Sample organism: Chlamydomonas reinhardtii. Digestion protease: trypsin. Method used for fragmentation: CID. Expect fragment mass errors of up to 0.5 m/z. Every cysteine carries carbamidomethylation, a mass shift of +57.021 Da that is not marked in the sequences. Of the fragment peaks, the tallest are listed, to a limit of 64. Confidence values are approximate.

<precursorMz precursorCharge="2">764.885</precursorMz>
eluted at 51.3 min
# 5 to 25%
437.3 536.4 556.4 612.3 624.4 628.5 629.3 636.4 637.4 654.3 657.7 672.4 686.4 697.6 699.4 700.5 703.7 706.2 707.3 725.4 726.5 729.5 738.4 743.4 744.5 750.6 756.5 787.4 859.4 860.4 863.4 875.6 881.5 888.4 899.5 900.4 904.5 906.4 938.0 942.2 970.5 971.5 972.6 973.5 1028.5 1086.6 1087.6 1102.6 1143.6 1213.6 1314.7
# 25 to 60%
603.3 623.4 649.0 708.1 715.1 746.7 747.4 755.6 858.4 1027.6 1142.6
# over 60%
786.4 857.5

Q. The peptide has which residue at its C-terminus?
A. Arginine (R).

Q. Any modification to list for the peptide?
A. None to report.

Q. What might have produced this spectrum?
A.
- LTTADGLAYSVFDR (0.99)

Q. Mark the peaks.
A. 437.3 y3; 536.4 y4; 623.4 y5; 624.4 y5 isotope; 654.3 b7-H2O; 672.4 b7; 725.4 b8-H2O; 726.5 b8-H2O isotope; 743.4 b8; 744.5 b8 isotope; 755.6 parent-H2O^2+; 786.4 y6; 787.4 y6 isotope; 857.5 y7; 858.4 y7 isotope; 888.4 b9-H2O; 906.4 b9; 970.5 y8; 1027.6 y9; 1028.5 y9 isotope; 1142.6 y10; 1143.6 y10 isotope; 1213.6 y11; 1314.7 y12

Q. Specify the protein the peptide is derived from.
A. Inositol-1-monophosphatase (CHLRE_02g085900v5, A8I8K4), residues 266 to 279.

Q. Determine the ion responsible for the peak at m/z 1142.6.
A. The ion y10 gives the peak at m/z 1142.6; it corresponds to the last 10 residues (DGLAYSVFDR), charge 1+.